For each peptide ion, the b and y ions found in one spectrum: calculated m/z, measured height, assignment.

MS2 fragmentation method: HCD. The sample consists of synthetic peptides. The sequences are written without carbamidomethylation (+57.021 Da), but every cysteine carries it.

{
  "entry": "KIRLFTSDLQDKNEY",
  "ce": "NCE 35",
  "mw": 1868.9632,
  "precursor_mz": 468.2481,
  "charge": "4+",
  "Mz": [182.0812, 242.1863, 311.1237, 329.7236, 380.2474, 398.2874, 398.6772, 423.7634, 425.1667, 481.2769, 511.3715, 520.6229, 537.8190, 553.2617, 601.8482, 658.4399, 668.2886, 723.4092, 759.4875, 796.3472, 846.5196, 961.5466, 1074.6306],
  "intensity": [46, 2, 1, 3, 5, 4, 1, 7, 3, 100, 2, 1, 14, 4, 3, 5, 15, 2, 2, 2, 2, 18, 2],
  "label": ["y(1)", "b(2)", "y(2)", "b(5)(2+)", "b(6)(2+)", "b(3)", "y(6)(2+)", "b(7)(2+)", "y(3)", "b(8)(2+)", "b(4)", "b(13)(3+)", "b(9)(2+)", "y(4)", "b(10)(2+)", "b(5)", "y(5)", "b(12)(2+)", "b(6)", "y(6)", "b(7)", "b(8)", "b(9)"]
}

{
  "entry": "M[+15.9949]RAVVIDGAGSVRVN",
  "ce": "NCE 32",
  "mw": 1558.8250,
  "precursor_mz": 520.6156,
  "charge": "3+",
  "Mz": [133.0608, 343.7045, 388.2303, 401.2180, 474.2493, 487.2987, 573.3177, 574.3307, 631.3522, 664.8588, 686.4018, 702.3893, 759.4108, 801.4287, 858.4502, 874.4377],
  "intensity": [82, 10, 11, 13, 29, 18, 100, 49, 96, 7, 17, 13, 27, 11, 27, 22],
  "label": ["y(1)", "b(6)(2+)", "y(3)", "b(7)(2+)", "b(4)", "y(4)", "b(5)", "y(5)", "y(6)", "b(13)(2+)", "b(6)", "y(7)", "y(8)", "b(7)", "b(8)", "y(9)"]
}

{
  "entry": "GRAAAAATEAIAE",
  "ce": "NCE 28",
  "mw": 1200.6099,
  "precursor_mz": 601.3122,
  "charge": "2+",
  "Mz": [148.0604, 219.0975, 285.1613, 332.1816, 335.6852, 356.2041, 400.2065, 403.2187, 435.7250, 492.2671, 498.2783, 527.7856, 532.2613, 569.3154, 633.3090, 670.3631, 799.4057, 870.4428, 983.5269, 1054.5640],
  "intensity": [23, 69, 2, 7, 5, 1, 61, 2, 100, 23, 5, 5, 1, 10, 1, 7, 22, 90, 46, 6],
  "label": ["y(1)", "y(2)", "b(7)(2+)", "y(3)", "b(8)(2+)", "b(4)", "b(9)(2+)", "y(4)", "b(10)(2+)", "b(11)(2+)", "b(6)", "b(12)(2+)", "y(5)", "b(7)", "y(6)", "b(8)", "b(9)", "b(10)", "b(11)", "b(12)"]
}

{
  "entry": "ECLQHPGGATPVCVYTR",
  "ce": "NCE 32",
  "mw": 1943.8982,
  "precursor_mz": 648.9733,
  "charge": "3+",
  "Mz": [175.1190, 220.1186, 276.1666, 290.0805, 349.6682, 403.1646, 439.2299, 447.7287, 498.2526, 526.2349, 531.2231, 538.2984, 624.2955, 639.3190, 668.2820, 698.3290, 704.3109, 707.8484, 797.3975, 828.4197, 879.3777, 894.4502, 908.4351, 950.4149, 995.4979, 1051.4625, 1180.5779, 1247.5837, 1277.6307],
  "intensity": [12, 1, 5, 13, 3, 2, 24, 40, 4, 1, 3, 27, 3, 5, 11, 100, 1, 3, 28, 5, 2, 74, 3, 7, 3, 10, 4, 2, 13],
  "label": ["y(1)", "y(3)(2+)", "y(2)", "b(2)", "y(5)(2+)", "b(3)", "y(3)", "y(7)(2+)", "y(8)(2+)", "b(10)(2+)", "b(4)", "y(4)", "b(12)(2+)", "y(12)(2+)", "b(5)", "y(5)", "b(13)(2+)", "y(13)(2+)", "y(6)", "y(15)(2+)", "b(8)", "y(7)", "y(16)(2+)", "b(9)", "y(8)", "b(10)", "y(11)", "b(12)", "y(12)"]
}